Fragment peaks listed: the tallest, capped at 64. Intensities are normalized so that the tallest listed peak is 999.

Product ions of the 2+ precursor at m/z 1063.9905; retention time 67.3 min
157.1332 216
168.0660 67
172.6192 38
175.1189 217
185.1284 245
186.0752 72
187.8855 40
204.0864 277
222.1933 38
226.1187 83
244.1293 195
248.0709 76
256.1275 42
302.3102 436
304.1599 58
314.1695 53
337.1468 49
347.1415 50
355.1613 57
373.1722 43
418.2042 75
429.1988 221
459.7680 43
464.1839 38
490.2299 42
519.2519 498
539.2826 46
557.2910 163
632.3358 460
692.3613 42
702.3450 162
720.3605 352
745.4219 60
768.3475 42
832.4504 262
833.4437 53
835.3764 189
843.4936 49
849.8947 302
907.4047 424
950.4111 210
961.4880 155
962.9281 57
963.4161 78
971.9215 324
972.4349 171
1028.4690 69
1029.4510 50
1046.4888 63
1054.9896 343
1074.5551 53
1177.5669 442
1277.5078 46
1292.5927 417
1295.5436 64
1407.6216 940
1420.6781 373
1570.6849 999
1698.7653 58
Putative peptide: ALEDKYDDDTESIITNER - 99%
PTMs: none; Monoisotopic mass: 2125.9651 Da; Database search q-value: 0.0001; Measured neutral mass: 2125.966 Da; Residues whose order the peaks leave open: D9-T10
Ion assignments: {"175.1189": "y1", "304.1599": "y2", "418.2042": "y3", "519.2519": "y4", "632.3358": "y5", "745.4219": "y6", "832.4504": "y7", "961.4880": "y8", "1177.5669": "y10", "1292.5927": "y11", "1407.6216": "y12", "1570.6849": "y13", "1698.7653": "y14", "849.8947": "y14++", "907.4047": "y15++", "971.9215": "y16++", "1028.4690": "y17++", "185.1284": "b2", "314.1695": "b3", "429.1988": "b4", "557.2910": "b5", "720.3605": "b6", "835.3764": "b7", "950.4111": "b8", "1295.5436": "b11", "962.9281": "y16-H2O++", "963.4161": "y16-NH3++", "539.2826": "b5-H2O", "702.3450": "b6-H2O", "1277.5078": "b11-H2O", "157.1332": "a2", "692.3613": "a6", "1054.9896": "parent-H2O++", "244.1293": "internal DK", "355.1613": "internal EDK-H2O", "373.1722": "internal EDK"}

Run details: Protein cleavage by trypsin.